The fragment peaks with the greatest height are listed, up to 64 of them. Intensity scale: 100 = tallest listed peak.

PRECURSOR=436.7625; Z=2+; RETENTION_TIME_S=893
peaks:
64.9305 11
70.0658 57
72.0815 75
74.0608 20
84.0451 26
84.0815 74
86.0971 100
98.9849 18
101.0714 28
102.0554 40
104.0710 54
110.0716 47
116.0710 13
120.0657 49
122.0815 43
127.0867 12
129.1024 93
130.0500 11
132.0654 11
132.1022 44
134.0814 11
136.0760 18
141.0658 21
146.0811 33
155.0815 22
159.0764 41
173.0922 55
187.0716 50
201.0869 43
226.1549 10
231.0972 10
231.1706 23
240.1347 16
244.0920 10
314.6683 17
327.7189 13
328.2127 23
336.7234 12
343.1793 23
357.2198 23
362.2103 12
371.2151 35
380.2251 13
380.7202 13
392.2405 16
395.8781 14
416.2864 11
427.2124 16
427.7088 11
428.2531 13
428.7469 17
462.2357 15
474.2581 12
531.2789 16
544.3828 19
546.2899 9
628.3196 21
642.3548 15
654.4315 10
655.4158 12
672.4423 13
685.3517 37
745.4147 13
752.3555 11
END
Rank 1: AEQKGKVL (near certain)
Molecular formula: C38H69N11O12; Precursor error: -2.6 ppm; Share of listed intensity explained: 41%; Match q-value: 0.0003
Assignments: 72.0815 (imm(V)), 84.0451 (imm(E-H2O)), 84.0815 (imm(K-NH3)), 86.0971 (imm(L/I)), 101.0714 (imm(Q)), 102.0554 (imm(E)), 132.1022 (y1), 173.0922 (a2), 201.0869 (b2), 231.1706 (y2), 328.2127 (y6-NH3^2), 336.7234 (y6^2), 362.2103 (b7-H2O^2), 371.2151 (b7^2), 392.2405 (y7-H2O^2), 416.2864 (y4), 428.2531 (precursor-NH3^2), 544.3828 (y5), 642.3548 (b6), 655.4158 (y6-NH3), 672.4423 (y6)

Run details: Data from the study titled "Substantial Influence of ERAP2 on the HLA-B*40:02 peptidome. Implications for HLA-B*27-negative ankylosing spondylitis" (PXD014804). Species: Homo sapiens. Recorded for this sample: strain: HMy2.C1R transfected with HLA-B*40:02; material: B lymphoblastoid cells; extract: HLA class I-bound peptides (W6/32 immunoaffinity, acid elution). Was there a digestion step? No, the peptides were measured without protease treatment. Acquisition details: instrument Q Exactive, fragmentation HCD.